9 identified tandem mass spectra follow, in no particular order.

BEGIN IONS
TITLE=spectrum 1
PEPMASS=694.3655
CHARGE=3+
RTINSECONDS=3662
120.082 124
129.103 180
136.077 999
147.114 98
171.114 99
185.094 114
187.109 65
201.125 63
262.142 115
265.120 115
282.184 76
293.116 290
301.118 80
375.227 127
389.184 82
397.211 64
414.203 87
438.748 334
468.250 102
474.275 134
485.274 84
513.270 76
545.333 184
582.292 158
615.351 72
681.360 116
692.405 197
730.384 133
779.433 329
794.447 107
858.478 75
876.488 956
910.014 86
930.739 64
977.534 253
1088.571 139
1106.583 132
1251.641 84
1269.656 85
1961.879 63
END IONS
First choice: LGQDVLSVYETPSFGLLDK (0.99)
Marked peaks: 136.077 imm(Y), 876.488 y8, 438.748 y8²⁺, 779.433 y7, 293.116 internal-YE, 977.534 y9, 692.405 y6, 545.333 y5, 129.103 y1-H2O, 1088.571 y10-H2O, 1106.583 y10, 375.227 y3, 120.082 imm(F), 265.120 internal-YE-CO, 262.142 y2, 185.094 internal-PS, 794.447 b8-H2O, 171.114 b2, 147.114 y1, 414.203 b4, 1269.656 y11, 1251.641 y11-H2O, 485.274 a5, 389.184 internal-PSFG, 301.118 internal-GQD, 513.270 b5, 858.478 y8-H2O, 615.351 internal-PSFGLL, 187.109 internal-SV, 201.125 internal-LS

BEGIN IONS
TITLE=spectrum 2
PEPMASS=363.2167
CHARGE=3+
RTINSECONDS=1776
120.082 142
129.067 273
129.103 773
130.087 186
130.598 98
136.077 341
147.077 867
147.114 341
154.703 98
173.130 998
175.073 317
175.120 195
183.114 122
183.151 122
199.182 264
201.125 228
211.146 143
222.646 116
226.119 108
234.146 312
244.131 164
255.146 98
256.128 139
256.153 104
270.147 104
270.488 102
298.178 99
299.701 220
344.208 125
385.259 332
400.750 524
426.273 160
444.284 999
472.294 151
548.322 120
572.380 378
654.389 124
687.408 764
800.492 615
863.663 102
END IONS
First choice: SSILDKPLSK (0.99)
Marked peaks: 444.284 y4, 173.130 internal-SI-CO, 147.077 a2, 129.103 y1-H2O, 687.408 y6, 800.492 y7, 400.750 y7²⁺, 572.380 y5, 147.114 y1, 175.073 b2, 234.146 y2, 201.125 internal-SI, 130.087 y1-NH3, 244.131 internal-DK, 426.273 y4-H2O, 211.146 internal-PL, 344.208 y6²⁺, 183.114 internal-SI-H2O, 183.151 internal-PL-CO, 222.646 y4²⁺, 270.147 b3-H2O, 298.178 internal-PLS

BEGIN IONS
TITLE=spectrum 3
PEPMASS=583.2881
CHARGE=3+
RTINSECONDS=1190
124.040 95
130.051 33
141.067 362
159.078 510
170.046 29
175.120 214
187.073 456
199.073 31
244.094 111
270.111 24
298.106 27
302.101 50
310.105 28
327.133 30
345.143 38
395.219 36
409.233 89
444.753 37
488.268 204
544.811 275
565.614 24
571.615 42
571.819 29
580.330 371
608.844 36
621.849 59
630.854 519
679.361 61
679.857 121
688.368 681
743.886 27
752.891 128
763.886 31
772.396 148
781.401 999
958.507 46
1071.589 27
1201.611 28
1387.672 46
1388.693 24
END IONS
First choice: GEGEDTALSVSHRPHR (0.99)
Marked peaks: 781.401 y14²⁺, 688.368 y12²⁺, 630.854 y11²⁺, 159.078 a2, 187.073 b2, 580.330 y10²⁺, 544.811 y9²⁺, 175.120 y1, 488.268 y8²⁺, 772.396 y6-NH3, 752.891 y13²⁺, 679.857 y12-NH3²⁺, 244.094 b3, 409.233 y3, 679.361 y12-H2O²⁺, 621.849 y11-H2O²⁺, 302.101 internal-GED, 958.507 y8-NH3, 444.753 y7²⁺, 395.219 y6²⁺, 571.819 y10-NH3²⁺, 743.886 y13-H2O²⁺, 1071.589 y9-NH3

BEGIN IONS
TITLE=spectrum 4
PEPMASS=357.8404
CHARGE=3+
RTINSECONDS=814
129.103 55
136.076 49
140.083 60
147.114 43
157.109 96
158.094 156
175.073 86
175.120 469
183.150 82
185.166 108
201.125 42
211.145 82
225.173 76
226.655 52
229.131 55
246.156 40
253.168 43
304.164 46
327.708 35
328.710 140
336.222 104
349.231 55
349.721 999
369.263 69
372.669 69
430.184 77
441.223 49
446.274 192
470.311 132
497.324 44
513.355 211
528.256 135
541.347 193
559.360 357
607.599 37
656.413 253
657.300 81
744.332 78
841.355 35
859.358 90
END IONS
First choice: VLDSESHER (0.99)
Marked peaks: 175.120 y1, 158.094 y1-NH3, 528.256 y4, 185.166 a2, 157.109 y1-H2O, 859.358 y7, 657.300 y5, 744.332 y6, 430.184 y7²⁺, 372.669 y6²⁺, 441.223 y3, 304.164 y2, 841.355 y7-H2O

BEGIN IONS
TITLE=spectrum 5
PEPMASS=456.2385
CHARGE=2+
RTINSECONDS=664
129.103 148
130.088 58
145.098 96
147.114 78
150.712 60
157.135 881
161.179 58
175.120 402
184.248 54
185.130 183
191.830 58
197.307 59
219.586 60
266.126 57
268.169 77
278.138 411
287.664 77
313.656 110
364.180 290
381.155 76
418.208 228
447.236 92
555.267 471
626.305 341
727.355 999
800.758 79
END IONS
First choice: AITAHQDR (0.99)
Marked peaks: 727.355 y6, 157.135 a2, 555.267 y4, 278.138 y4²⁺, 175.120 y1, 626.305 y5, 364.180 y6²⁺, 418.208 y3, 185.130 b2, 313.656 y5²⁺, 447.236 precursor-H2O²⁺, 268.169 b3-H2O, 381.155 internal-HQD, 266.126 internal-HQ

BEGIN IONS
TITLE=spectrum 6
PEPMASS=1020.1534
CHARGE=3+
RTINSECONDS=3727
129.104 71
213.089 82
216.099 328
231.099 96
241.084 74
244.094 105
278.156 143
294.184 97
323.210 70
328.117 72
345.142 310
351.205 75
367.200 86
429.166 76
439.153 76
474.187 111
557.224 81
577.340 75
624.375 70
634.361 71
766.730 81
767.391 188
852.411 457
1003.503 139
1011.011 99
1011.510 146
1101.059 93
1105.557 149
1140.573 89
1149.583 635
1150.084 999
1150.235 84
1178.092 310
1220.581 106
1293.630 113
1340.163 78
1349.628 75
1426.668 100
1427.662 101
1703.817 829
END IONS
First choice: TNEETEGPPVSTIPGTVEDWLREQDMK (0.90)
Marked peaks: 1150.084 y20²⁺+i, 1703.817 y14, 1149.583 y20²⁺, 852.411 y14²⁺, 216.099 b2, 1178.092 y21²⁺, 345.142 b3, 1105.557 y8, 278.156 y2, 474.187 b4, 1220.581 y9, 244.094 internal-NE, 294.184 internal-PPV, 231.099 internal-ET, 1101.059 y19²⁺, 1140.573 y20-H2O²⁺, 213.089 internal-ET-H2O, 557.224 b5-H2O, 1349.628 y10, 351.205 internal-GPPV, 328.117 b3-NH3, 129.104 y1-H2O

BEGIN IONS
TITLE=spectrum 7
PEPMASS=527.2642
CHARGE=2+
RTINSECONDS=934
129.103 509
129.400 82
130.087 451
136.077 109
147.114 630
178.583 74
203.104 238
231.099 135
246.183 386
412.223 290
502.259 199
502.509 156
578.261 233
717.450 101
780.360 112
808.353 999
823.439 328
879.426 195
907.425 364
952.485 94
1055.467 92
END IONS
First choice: TEYREEVK (0.95)
Marked peaks: 808.353 b6, 147.114 y1, 129.103 y1-H2O, 130.087 y1-NH3, 246.183 y2, 907.425 b7, 823.439 y6, 412.223 y6²⁺, 203.104 a2, 578.261 internal-EYRE, 879.426 a7, 231.099 b2, 780.360 a6, 136.077 imm(Y), 952.485 y7

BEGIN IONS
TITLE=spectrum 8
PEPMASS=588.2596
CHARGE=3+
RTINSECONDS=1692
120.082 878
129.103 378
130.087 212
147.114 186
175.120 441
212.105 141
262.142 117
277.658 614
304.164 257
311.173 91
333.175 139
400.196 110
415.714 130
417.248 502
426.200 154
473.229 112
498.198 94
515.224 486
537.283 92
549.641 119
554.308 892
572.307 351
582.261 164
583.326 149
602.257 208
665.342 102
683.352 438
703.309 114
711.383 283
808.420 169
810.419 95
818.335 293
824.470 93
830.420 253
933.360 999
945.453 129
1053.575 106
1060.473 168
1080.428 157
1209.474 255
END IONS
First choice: RDQDSTDDFEHLER (0.99)
Marked peaks: 933.360 b8, 554.308 y4, 120.082 imm(F), 277.658 y4²⁺, 417.248 y3, 515.224 b4, 175.120 y1, 683.352 y5, 818.335 b7, 304.164 y2, 1209.474 b10, 830.420 y6, 602.257 b5, 1060.473 y8, 582.261 precursor-H2O³⁺, 1080.428 b9, 333.175 y5-H2O²⁺, 415.714 y6²⁺, 945.453 y7, 703.309 b6, 473.229 y7²⁺, 400.196 b3, 665.342 y5-H2O, 498.198 b4-NH3, 537.283 y4-NH3

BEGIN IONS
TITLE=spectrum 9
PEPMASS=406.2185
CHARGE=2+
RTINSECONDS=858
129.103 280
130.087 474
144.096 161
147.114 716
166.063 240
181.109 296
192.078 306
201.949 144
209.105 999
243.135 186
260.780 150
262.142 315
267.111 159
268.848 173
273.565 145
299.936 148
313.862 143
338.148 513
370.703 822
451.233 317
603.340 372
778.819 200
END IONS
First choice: AHELVDK (0.99)
Marked peaks: 209.105 b2, 370.703 y6²⁺, 147.114 y1, 338.148 b3, 130.087 y1-NH3, 603.340 y5, 451.233 b4, 262.142 y2, 181.109 a2, 129.103 y1-H2O, 243.135 internal-EL, 267.111 internal-HE

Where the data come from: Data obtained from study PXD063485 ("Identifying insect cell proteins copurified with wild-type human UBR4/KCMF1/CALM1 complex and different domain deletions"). The sample was taken from Trichoplusia ni. Conditions of this sample: strain: High Five cells; material: purified recombinant human UBR4/KCMF1/CALM1 complex with copurified insect proteins; extract: HisTrap affinity and size-exclusion purification. The digest was prepared with trypsin. Note that the data were acquired on Orbitrap Exploris 480 with HCD fragmentation.